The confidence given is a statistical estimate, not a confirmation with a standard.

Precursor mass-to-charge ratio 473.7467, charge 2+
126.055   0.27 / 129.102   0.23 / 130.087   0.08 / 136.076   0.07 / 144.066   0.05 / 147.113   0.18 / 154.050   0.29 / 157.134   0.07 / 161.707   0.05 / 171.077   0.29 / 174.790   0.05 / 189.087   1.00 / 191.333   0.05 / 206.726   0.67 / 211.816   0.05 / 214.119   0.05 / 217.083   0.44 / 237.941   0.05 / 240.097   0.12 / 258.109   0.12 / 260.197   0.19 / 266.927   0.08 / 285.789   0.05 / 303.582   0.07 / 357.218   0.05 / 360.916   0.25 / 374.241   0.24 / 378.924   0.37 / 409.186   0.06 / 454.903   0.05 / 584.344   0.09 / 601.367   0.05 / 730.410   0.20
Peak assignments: 147.113 [y1 +K] | 260.197 [y2 +I] | 374.241 [y3 +N] | 601.367 [y5 +QV] | 730.410 [y6 +E] | 217.083 [b2 +SE] | 129.102 [y1-H2O] | 130.087 [y1-NH3] | 584.344 [y5-NH3] | 189.087 [a2] | 214.119 [int VN] | 240.097 [int EQ-H2O] | 258.109 [int EQ]
Suggested sequence: SEEQVNIK (99%)
Modified residues: none | Theoretical neutral mass: 945.4767 Da | Bonds covered: 5 of 7 | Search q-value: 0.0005 | Protein match: Small ribosomal subunit protein uS11 (rps11, Q8U0E3) | Protein positions: 2-9

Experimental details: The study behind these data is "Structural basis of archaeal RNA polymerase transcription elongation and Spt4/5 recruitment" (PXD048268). The sample under study is from Pyrococcus furiosus. Recorded for this sample: material: His-tag affinity eluate from cell lysate; genotype: His-tagged rpoD (RNA polymerase subunit D); treatment: pulldown bait: His-tagged RNA polymerase; time: 12 hours growth; medium: half-strength SME with yeast extract, peptone, pyruvate; setting: 95 °C, anaerobic. Peptides were generated by digestion with trypsin. Mass spectrometer used: Q Exactive HF.